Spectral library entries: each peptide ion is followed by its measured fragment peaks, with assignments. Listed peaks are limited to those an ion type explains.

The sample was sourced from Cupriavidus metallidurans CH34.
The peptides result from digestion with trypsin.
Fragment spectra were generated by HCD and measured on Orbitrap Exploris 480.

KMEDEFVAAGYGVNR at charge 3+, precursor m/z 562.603
158.092 54 y1-NH3
171.113 32 int(VA)
175.119 246 y1
193.097 199 int(GY-CO)
200.103 48 int(AAG)
217.082 91 int(ED-CO)
221.092 59 int(GY)
245.076 94 int(ED)
272.135 166 y2-NH3
277.118 39 int(EF)
278.114 54 int(GYG)
289.162 90 y2
304.660 77 y5²⁺
388.231 90 y3
389.186 43 b3
392.146 52 int(DEF)
428.225 70 y4-NH3
440.198 26 b7²⁺
445.251 737 y4
504.209 80 b4
521.188 26 int(EDEF)
591.291 37 y5-NH3
608.314 277 y5
615.244 55 b5-H2O
633.254 237 b5
648.310 56 y6-NH3
665.336 999 y6
736.373 571 y7
762.310 82 b6-H2O
780.322 651 b6
807.410 519 y8
861.382 33 b7-H2O
879.394 331 b7
906.478 52 y9
950.430 168 b8
1078.489 35 b10
ID confidence: 99%